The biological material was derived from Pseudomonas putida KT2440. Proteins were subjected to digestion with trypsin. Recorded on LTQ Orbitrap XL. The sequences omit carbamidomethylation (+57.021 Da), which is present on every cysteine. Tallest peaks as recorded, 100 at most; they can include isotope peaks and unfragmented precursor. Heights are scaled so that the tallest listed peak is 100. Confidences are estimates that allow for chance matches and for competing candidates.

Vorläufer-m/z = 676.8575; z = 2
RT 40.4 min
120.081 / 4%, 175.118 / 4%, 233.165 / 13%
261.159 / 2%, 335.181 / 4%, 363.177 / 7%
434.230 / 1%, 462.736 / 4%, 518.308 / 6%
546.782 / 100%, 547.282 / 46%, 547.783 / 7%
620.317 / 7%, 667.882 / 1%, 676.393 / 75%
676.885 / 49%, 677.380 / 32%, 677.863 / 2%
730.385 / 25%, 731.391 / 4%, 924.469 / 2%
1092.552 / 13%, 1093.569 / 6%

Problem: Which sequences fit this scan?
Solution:
1. LFPAGHPDKSQR - 99%

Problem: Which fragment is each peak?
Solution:
* 120.081 = F immonium
* 175.118 = y1
* 233.165 = a2
* 261.159 = b2
* 363.177 = int(PAGH)
* 434.230 = y7++
* 462.736 = y8++
* 518.308 = y4
* 546.782 = y10++
* 547.282 = y10++ iso1
* 547.783 = y10++ iso2
* 620.317 = y11++
* 730.385 = y6
* 731.391 = y6 iso1
* 924.469 = y8
* 1092.552 = y10